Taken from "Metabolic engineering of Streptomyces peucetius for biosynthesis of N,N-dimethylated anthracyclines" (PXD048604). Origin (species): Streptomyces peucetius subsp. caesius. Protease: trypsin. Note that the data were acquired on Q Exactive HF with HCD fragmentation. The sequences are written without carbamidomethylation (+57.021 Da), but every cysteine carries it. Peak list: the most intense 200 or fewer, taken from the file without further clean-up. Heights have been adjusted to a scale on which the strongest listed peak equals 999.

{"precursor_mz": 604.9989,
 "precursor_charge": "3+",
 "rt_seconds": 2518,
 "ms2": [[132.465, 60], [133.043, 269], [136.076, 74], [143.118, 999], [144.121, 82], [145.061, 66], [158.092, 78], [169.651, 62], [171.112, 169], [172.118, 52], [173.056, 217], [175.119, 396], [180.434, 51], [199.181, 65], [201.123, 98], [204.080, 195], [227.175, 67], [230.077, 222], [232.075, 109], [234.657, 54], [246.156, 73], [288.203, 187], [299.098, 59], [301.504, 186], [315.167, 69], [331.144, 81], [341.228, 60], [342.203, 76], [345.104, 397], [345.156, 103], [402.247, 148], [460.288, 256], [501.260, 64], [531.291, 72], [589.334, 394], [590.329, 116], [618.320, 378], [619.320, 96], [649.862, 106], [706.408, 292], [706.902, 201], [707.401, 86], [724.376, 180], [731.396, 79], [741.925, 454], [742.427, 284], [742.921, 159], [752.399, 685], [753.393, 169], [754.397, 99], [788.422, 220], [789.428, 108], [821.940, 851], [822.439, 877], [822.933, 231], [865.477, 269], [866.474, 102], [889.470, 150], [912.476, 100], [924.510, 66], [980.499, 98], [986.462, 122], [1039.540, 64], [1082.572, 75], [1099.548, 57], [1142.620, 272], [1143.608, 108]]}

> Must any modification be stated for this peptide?
Modifications to report: none.

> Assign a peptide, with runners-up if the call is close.
GICAIRPGVTGLSENIR - 99%

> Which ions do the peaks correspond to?
| m/z | ion |
|---|---|
| 133.043 | imm. C(cam) |
| 143.118 | a2+ |
| 144.121 | a2+ isotope |
| 158.092 | y1-NH3+ |
| 171.112 | b2+ |
| 172.118 | b2+ isotope |
| 175.119 | y1+ |
| 201.123 | internal-VT |
| 204.080 | internal-CA-CO |
| 232.075 | internal-CA |
| 288.203 | y2+ |
| 315.167 | internal-GVTG |
| 331.144 | b3+ |
| 341.228 | internal-AIR |
| 402.247 | y3+ |
| 501.260 | internal-CAIR |
| 531.291 | y4+ |
| 589.334 | b12-H2O++ |
| 618.320 | y5+ |
| 619.320 | y5+ isotope |
| 649.862 | y12++ |
| 706.408 | y13++ |
| 731.396 | y6+ |
| 741.925 | y14++ |
| 742.427 | y14++ isotope |
| 788.422 | y7+ |
| 789.428 | y7+ isotope |
| 821.940 | y15++ |
| 822.439 | y15++ isotope |
| 889.470 | y8+ |
| 924.510 | b9+ |
| 1082.572 | b11+ |
| 1142.620 | y11+ |
Likely co-fragmented peptide: DGGDLYETLAR, charge 2, m/z 605.29; its peaks: b2+ 173.056, b3+ 230.077, y2+ 246.156, b4+ 345.104, y4+ 460.288, y6+ 752.399, y7+ 865.477, y8+ 980.499